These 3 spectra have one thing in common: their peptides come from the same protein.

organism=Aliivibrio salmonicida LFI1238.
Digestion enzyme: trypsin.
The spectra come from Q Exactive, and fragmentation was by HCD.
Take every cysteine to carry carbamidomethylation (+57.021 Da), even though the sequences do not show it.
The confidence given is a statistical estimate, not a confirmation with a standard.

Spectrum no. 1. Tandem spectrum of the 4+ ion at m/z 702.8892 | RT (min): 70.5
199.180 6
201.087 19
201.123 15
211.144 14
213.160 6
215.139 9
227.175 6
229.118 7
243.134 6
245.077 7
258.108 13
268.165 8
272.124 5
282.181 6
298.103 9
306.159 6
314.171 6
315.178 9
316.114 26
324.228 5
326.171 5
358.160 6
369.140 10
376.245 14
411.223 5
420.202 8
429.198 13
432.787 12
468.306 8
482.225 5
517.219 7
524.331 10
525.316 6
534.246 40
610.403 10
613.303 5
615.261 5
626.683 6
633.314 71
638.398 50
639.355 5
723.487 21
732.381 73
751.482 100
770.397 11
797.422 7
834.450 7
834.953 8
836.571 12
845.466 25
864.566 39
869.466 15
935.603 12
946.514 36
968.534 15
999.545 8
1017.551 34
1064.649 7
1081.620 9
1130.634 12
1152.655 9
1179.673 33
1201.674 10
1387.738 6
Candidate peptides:
#1 ASRPLLIIAEDIEGEALATLVVNNMR (99%)
Peak identities: 751.482 b7 | 732.381 y6 | 633.314 y5 | 638.398 b6 | 534.246 y4 | 864.566 b8 | 946.514 y8 | 1017.551 y9 | 1179.673 b11 | 316.114 internal-AED | 845.466 y7 | 723.487 a7 | 201.087 internal-AE | 201.123 internal-DI-28 | 211.144 internal-PL | 376.245 b7(2+) | 429.198 internal-IAED | 258.108 internal-GEA | 935.603 b9 | 836.571 a8 | 432.787 b8(2+) | 1130.634 y10 | 610.403 a6 | 1201.674 y11 | 315.178 b3 | 298.103 internal-AED-18 | 215.139 internal-TL | 420.202 y3 | 999.545 y9-18 | 468.306 b9(2+) | 229.118 internal-DI | 517.219 y4-17 | 245.077 internal-ED | 1064.649 b10 | 243.134 internal-IE | 525.316 b5 | 358.160 internal-EDI | 1387.738 y13 | 227.175 internal-LL | 306.159 y2 | 199.180 internal-LL-28 | 213.160 internal-LV | 314.171 internal-IAE | 324.228 internal-PLL

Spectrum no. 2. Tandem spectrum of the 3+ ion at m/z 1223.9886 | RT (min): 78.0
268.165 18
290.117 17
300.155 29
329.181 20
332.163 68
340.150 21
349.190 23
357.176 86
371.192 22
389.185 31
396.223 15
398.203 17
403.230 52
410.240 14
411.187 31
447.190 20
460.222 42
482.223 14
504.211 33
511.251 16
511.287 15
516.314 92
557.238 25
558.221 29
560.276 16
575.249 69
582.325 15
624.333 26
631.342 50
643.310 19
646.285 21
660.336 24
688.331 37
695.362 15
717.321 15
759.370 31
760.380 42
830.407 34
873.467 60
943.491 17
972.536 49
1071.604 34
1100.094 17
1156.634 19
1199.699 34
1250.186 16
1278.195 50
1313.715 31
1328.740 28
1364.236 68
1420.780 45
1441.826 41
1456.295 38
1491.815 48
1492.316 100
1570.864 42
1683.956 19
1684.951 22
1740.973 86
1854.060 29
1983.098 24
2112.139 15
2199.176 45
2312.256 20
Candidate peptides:
#1 AM[+15.9949]LQDIAALTAGSVISEEIGLELEKVVLEDLGQAK (99%)
Peak identities: 1492.316 y29(2+) iso1 | 516.314 y5 | 1740.973 y16 | 357.176 internal-LQD | 575.249 b5 | 332.163 b3 | 1364.236 y26(2+) | 873.467 y8 | 403.230 y4 | 1278.195 y24(2+) | 631.342 y6 | 972.536 y9 | 1491.815 y29(2+) | 1420.780 y27(2+) | 2199.176 y20 | 460.222 b4 | 760.380 y7 | 1570.864 y14 | 1441.826 y13 | 1456.295 y28(2+) | 688.331 b6 | 1199.699 y11 | 1071.604 y10 | 830.407 b8 | 504.211 internal-M[+15.9949]LQD | 759.370 b7 | 1313.715 y25(2+) | 389.185 internal-M[+15.9949]LQ | 300.155 internal-DIA | 1854.060 y17 | 558.221 b5-17 | 1328.740 y12 | 624.333 b6-64 | 557.238 b5-18 | 660.336 a6 | 1983.098 y18 | 1684.951 y15 iso1 | 371.192 internal-DIAA | 329.181 y3-17 | 2312.256 y21 | 1683.956 y15 | 1156.634 y21(2+) | 268.165 b3-64 | 943.491 b9 | 1100.094 y20(2+) | 511.251 b5-64 | 396.223 b4-64 | 2112.139 y19

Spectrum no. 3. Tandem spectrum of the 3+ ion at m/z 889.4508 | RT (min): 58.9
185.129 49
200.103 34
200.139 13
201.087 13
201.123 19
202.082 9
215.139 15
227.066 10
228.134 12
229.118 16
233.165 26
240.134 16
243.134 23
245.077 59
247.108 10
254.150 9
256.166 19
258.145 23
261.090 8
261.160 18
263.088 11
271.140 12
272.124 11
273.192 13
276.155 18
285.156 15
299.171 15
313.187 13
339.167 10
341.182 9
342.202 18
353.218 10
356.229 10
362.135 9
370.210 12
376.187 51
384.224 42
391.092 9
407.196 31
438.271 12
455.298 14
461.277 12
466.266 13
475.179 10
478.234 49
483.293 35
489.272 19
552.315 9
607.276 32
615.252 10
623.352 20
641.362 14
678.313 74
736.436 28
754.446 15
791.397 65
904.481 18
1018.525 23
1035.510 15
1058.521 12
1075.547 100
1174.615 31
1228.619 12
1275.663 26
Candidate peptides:
#1 AIAQVGTISANSDYTVGNLIAEAMEK (99%)
Peak identities: 1075.547 y10 | 678.313 y6 | 791.397 y7 | 478.234 y4 | 185.129 b2 | 384.224 b4 | 483.293 b5 | 200.103 internal-AQ | 607.276 y5 | 1174.615 y11 | 407.196 y3 | 736.436 b8-18 | 1275.663 y12 | 258.145 y2-18 | 1018.525 y9 | 623.352 b7-18 | 256.166 b3 | 201.123 internal-IS | 276.155 y2 | 904.481 y8 | 754.446 b8 | 285.156 internal-QVG | 299.171 internal-AQV | 215.139 internal-TI | 641.362 b7 | 455.298 a5 | 201.087 internal-AE | 200.139 internal-QV-28 | 313.187 internal-IAQ | 466.266 b5-17 | 271.140 internal-VGN | 1058.521 y10-17 | 228.134 internal-QV | 1228.619 b13 | 272.124 internal-AEA | 356.229 a4 | 202.082 internal-NS | 261.090 internal-ME

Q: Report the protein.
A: Chaperonin GroEL (groL1, B6ENX0).

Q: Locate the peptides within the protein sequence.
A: AIAQVGTISANSDYTVGNLIAEAMEK (143-168), ASRPLLIIAEDIEGEALATLVVNNMR (243-268), AMLQDIAALTAGSVISEEIGLELEKVVLEDLGQAK (287-321).

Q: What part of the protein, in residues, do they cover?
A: 16% of the protein: 87 of 545 residues.